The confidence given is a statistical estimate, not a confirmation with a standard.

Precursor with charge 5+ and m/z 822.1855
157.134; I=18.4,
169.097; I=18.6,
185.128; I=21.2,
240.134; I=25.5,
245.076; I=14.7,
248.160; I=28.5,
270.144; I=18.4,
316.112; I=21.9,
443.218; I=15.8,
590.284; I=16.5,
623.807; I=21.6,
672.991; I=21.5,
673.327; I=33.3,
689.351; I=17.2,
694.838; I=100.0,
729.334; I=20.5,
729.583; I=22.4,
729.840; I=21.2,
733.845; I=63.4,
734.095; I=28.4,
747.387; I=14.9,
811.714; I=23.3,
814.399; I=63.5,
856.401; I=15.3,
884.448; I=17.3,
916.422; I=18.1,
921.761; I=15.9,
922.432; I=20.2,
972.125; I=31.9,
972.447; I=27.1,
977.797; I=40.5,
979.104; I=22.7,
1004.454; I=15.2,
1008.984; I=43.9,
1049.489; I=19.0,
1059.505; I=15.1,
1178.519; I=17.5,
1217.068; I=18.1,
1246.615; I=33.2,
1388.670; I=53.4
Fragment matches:
y2 +TK: 248.160
y7: 747.387
y8 +H: 884.448
y12: 1246.615
y12^2: 623.807
y14 +AA: 1388.670
y14^2: 694.838
y17^2 +GEH: 856.401
y20^2 +PAH: 1008.984
y20^3: 672.991
y21^2 +T: 1059.505
y27^3: 921.761
y29^3 +PA: 977.797
b2 +LA: 185.128
b4 +EE: 443.218
b5 +F: 590.284
b6 +V: 689.351
b9 +ADE: 1004.454
y18-NH3^2: 916.422
a2: 157.134
internal-PA: 169.097
internal-AAP: 240.134
internal-DE: 245.076
internal-ATP: 270.144
internal-ADE: 316.112
y20^3+i: 673.327
Rank 1: LAEEFVADEATPATTENEATPAHGEHAAPAGHHGEIAETK - 0.90
Modifications: none; Explained intensity: 63%; Bonds covered: 15 of 39; Protein: A rare lipoprotein A (rlpA, Q6MI39); Taxon: Bdellovibrio bacteriovorus; Precursor neutral mass: 4105.891 Da; Order not fixed by the main ion series: L1-A2, A7-E9, A10-T11, P12-A13, T14-A19, P21-H23, G24-H26, P29-H32, G34-E38, T39-K40

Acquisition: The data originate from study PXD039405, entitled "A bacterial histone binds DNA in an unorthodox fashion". Experimental condition: organism: Bdellovibrio bacteriovorus; material: cells; extract: whole cell extract; method: Q Exactive, HCD, 120 min gradient. Proteolysis: trypsin. Note that fragmentation was by HCD.